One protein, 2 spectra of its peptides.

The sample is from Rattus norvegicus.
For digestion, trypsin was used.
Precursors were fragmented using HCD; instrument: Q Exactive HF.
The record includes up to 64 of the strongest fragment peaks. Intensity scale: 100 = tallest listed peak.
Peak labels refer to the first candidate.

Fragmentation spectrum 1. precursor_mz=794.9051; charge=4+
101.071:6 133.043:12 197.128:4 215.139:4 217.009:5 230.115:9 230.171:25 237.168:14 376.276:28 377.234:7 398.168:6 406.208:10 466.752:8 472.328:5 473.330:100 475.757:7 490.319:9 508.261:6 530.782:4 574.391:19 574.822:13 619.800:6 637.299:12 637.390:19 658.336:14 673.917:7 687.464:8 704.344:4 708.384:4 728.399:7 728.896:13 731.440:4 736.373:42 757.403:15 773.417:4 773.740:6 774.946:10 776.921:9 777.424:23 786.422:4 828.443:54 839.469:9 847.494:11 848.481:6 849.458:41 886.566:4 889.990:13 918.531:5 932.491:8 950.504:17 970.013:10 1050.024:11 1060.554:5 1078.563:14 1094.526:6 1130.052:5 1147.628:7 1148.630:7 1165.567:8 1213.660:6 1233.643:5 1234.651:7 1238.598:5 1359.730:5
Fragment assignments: 101.071 (imm. Q); 133.043 (imm. C(cam)); 197.128 (int(LT-H2O)); 215.139 (int(LT)); 230.115 (int(TQ)); 230.171 (cleaved tag); 237.168 (y2²⁺); 376.276 (y1); 473.330 (y2); 508.261 (b2); 637.299 (b3); 673.917 (y8²⁺); 687.464 (y4); 736.373 (b4); 774.946 (y10²⁺); 839.469 (y11²⁺); 847.494 (y5); 849.458 (b5); 889.990 (y12²⁺); 918.531 (y6); 932.491 (b6-H2O); 950.504 (b6); 970.013 (y13²⁺); 1050.024 (y14²⁺); 1060.554 (b7-H2O); 1078.563 (b7); 1094.526 (b14²⁺); 1130.052 (b15²⁺); 1165.567 (b16²⁺); 1238.598 (b8)
Call: (tmt)-YN(deam)EVLTQC(cam)C(cam)TESDK(tmt)AAC(cam)LTPK(tmt)
How sure: 98%

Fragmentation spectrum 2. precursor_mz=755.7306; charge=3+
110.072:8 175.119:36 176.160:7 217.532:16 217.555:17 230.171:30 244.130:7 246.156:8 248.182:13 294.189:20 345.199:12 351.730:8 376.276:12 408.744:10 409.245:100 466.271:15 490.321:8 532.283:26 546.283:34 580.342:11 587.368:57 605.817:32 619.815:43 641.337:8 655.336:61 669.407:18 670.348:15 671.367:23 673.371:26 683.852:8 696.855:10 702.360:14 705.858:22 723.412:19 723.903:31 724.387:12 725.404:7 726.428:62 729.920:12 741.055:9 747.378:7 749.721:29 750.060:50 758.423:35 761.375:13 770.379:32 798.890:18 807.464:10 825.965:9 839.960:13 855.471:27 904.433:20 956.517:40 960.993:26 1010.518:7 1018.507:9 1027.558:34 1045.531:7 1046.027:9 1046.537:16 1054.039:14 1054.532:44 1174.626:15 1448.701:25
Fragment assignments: 175.119 (y1); 230.171 (cleaved tag); 246.156 (y2); 345.199 (b1); 351.730 (b2²⁺); 409.245 (b3²⁺); 466.271 (b4²⁺); 546.283 (b5²⁺); 619.815 (b6²⁺); 655.336 (b7²⁺); 669.407 (y6); 696.855 (b8-H2O²⁺); 705.858 (b8²⁺); 726.428 (y7); 749.721 (parent-H2O³⁺); 750.060 (parent-NH3³⁺); 761.375 (b9-H2O²⁺); 770.379 (b9²⁺); 798.890 (b10²⁺); 855.471 (y8); 904.433 (b12²⁺); 956.517 (y9); 960.993 (b13²⁺); 1010.518 (b14²⁺); 1027.558 (y10); 1046.027 (b15²⁺); 1046.537 (b15²⁺ isotope); 1174.626 (y11); 1448.701 (y13)
Call: (tmt)-DK(tmt)DNC(cam)FATEGPNLVAR
How sure: 99%

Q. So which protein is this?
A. Albumin (Alb, P02770).

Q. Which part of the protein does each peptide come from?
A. YNEVLTQCCTESDKAACLTPK (185-205), DKDNCFATEGPNLVAR (587-602).

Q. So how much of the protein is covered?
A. Of 608 residues, they cover 37 (6%).